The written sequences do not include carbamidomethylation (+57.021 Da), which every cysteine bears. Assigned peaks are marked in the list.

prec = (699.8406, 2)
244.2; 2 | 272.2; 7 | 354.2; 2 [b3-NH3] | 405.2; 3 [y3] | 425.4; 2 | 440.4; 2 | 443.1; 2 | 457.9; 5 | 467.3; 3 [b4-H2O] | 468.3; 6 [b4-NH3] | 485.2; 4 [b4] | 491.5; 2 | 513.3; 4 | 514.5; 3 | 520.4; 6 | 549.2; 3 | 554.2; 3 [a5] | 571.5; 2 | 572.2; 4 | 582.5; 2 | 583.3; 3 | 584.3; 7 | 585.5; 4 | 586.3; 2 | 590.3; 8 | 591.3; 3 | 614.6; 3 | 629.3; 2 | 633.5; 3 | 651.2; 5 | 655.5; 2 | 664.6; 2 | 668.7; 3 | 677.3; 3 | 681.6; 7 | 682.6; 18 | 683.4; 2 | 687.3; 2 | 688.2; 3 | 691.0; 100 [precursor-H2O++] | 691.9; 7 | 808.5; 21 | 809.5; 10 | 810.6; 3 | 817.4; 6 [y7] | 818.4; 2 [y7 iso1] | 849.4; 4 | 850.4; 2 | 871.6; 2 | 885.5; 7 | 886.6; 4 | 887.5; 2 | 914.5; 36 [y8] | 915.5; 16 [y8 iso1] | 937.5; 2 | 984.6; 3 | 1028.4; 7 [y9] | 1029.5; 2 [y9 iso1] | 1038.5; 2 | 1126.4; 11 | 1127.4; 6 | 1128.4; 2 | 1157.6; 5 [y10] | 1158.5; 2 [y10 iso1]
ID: QLENPPSLDEEK, probability 99%
Mods: none | Formula: C59H95N15O24 | Monoisotopic mass: 1397.6674 Da | Precursor mass error: -0.6 ppm | Share of listed intensity explained: 48% | Protein match: Novel STAND NTPase 3 domain-containing protein (CGI_10026128, K1QTJ2) | Location: 525-536 | Precursor neutral mass: 1397.667 Da | Order not shown by the fragments: Q1-L2, P6-D9, E10-K12

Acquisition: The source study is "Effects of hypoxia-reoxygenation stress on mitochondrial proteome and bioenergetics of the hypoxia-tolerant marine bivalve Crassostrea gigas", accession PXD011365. Species: Magallana gigas. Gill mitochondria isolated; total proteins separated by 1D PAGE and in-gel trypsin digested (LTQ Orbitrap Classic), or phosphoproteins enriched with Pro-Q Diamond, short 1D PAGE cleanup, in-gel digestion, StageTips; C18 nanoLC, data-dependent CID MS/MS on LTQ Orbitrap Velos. Sample details: material: gill mitochondria; extract: phosphoprotein-enriched mitochondrial proteins. The digesting enzyme was trypsin. The fragment scans are low resolution (about ±0.5 m/z).